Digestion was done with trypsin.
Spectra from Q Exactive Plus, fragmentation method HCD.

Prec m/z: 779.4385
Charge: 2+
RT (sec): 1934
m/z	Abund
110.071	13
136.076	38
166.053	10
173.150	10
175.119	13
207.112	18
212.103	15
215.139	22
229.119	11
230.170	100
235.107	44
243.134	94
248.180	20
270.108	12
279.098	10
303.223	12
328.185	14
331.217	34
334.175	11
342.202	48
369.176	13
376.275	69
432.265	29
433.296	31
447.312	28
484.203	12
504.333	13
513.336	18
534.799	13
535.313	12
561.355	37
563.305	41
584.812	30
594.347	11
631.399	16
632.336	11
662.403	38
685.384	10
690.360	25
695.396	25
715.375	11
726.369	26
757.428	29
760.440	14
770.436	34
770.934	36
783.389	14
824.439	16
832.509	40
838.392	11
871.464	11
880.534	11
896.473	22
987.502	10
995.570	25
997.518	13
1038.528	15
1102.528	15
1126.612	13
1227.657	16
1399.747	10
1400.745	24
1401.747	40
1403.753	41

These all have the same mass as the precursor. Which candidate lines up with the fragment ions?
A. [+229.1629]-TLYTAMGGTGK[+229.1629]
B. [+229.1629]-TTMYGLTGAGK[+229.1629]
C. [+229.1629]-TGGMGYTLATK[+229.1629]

B

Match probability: 0.99
Peaks accounted for:
376.275 → y1
433.296 → y2
504.333 → y3
561.355 → y4
662.403 → y5
832.509 → y7
995.570 → y8
1126.612 → y9
1227.657 → y10
331.217 → b1
432.265 → b2
563.305 → b3
726.369 → b4
783.389 → b5
896.473 → b6
997.518 → b7
303.223 → a1
535.313 → a3
770.436 → precursor-H2O++
334.175 → internal YGL
136.076 → imm. Y
230.170 → cleaved tag
770.934 → precursor-H2O++ isotope